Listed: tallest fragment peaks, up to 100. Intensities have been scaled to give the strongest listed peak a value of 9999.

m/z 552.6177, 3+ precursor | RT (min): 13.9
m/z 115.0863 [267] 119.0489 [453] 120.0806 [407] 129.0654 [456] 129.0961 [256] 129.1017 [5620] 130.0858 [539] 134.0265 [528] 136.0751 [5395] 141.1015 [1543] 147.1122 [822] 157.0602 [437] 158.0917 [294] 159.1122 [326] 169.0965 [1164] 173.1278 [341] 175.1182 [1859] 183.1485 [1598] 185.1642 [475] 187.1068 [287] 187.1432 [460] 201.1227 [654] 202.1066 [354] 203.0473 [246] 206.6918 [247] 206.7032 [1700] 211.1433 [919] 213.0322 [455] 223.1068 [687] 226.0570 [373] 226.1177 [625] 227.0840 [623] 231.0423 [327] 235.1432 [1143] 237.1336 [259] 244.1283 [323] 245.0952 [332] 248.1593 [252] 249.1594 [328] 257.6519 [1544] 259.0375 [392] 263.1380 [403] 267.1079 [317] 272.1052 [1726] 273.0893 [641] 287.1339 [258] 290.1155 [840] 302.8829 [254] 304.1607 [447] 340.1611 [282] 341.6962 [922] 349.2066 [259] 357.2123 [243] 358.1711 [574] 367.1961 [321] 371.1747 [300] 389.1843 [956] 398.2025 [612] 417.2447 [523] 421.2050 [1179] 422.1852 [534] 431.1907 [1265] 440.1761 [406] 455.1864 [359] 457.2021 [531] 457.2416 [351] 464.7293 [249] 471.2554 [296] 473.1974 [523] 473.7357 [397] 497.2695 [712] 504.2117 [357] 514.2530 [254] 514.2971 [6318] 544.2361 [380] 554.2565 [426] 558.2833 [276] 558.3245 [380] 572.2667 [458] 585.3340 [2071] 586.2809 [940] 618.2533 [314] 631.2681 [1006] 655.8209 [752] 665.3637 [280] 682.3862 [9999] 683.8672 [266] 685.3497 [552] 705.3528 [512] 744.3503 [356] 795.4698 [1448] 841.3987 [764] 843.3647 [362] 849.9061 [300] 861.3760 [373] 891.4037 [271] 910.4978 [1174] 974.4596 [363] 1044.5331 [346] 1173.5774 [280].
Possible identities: unknown
Neutral mass: 1654.831 Da

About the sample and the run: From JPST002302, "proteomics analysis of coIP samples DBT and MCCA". Species sampled: Mus musculus. The sample: genotype: wild type; treatment: anti-MCCA antibody pull-down. The enzyme used for digestion was trypsin. The peptide ions were fragmented by HCD; the mass spectrometer was Q Exactive.